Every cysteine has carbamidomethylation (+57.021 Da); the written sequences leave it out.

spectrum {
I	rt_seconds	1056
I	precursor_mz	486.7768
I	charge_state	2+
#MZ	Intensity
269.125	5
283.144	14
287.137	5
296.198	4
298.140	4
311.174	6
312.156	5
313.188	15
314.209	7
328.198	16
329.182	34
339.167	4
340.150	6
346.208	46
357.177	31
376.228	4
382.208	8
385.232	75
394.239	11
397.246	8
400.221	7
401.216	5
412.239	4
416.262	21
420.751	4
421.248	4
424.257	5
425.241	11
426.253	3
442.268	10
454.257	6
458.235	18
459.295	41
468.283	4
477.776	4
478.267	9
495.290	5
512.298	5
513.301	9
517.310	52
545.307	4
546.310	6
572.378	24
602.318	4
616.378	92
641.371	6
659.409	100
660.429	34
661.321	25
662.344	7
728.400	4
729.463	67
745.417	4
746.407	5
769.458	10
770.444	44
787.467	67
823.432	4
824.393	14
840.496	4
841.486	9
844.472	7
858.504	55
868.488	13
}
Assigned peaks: y4 = 416.262; y5 = 517.310; y6 = 616.378; y7 = 729.463; y8 = 858.504; b3 = 357.177; y8-18 = 840.496; y8-17 = 841.486; y8-18^2 = 420.751; y8-17^2 = 421.248; b3-18 = 339.167; b3-17 = 340.150; a3 = 329.182; precursor-18^2 = 477.776; precursor-17^2 = 478.267; internal IVT-18 = 296.198; internal IVT = 314.209
Match: NEIVTGIAR - 0.99
Mods: none | Molecular formula: C41H73N13O14 | Calculated mass: 971.5400 Da | Precursor error: -1.0 ppm | Explained intensity: 36% | Bond coverage: 5 of 8 | Protein match: Transcription termination/antitermination protein NusA (nusA, Q1DAM8) | Taxon: Myxococcus xanthus | Measured neutral mass: 971.539 Da
Probably mixed in: LAQSLIQAK, 2+, precursor 486.30. Ions: b3 = 313.188; y3 = 346.208; b4 = 400.221; y4 = 459.295; b5 = 513.301; y5 = 572.378; y6 = 659.409; y7 = 787.467

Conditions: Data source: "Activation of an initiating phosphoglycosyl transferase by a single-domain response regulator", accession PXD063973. This one is from Myxococcus xanthus DK 1622. Sample details: strain: DK1622 background; material: cells. Digested with trypsin. Instrument used: Orbitrap Exploris 480. Fragmentation used: HCD.